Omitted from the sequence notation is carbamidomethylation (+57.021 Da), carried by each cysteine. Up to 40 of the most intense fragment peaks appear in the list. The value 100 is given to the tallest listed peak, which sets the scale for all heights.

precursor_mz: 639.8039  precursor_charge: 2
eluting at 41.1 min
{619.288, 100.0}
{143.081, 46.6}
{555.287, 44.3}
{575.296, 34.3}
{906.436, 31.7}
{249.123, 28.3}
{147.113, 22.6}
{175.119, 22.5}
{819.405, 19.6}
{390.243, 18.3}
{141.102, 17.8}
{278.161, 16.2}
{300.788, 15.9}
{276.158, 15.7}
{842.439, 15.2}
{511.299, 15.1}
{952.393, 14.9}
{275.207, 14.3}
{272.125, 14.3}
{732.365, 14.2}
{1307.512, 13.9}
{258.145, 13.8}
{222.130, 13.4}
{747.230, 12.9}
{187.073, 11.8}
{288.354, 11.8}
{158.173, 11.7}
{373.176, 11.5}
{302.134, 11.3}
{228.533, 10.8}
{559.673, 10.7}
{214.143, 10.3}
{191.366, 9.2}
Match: AAETSSIPAM[Oxidation]ER, 99%
Mods: oxidation on M10; Explained intensity: 49%; Backbone bonds with an ion: 7 of 11; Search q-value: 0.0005; Neutral mass: 1277.593 Da; Order not shown by the fragments: P8-E11
Assignments: 619.288: y5 | 143.081: b2 | 555.287: y5-CH4SO | 906.436: y8 | 175.119: y1 | 819.405: y7 | 842.439: y8-CH4SO | 272.125: b3 | 732.365: y6 | 373.176: b4 | 302.134: AET internal

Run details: Origin (species): Rattus norvegicus. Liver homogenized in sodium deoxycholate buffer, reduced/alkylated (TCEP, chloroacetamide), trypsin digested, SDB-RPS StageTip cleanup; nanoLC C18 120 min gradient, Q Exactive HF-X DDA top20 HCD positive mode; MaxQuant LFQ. Recorded for this sample: strain: Sprague-Dawley; material: liver; treatment: disulfiram; dose: 100 mg/kg body weight; medium: standard diet; time: 12 weeks. The peptides come from proteins digested with trypsin. Fragmented using HCD.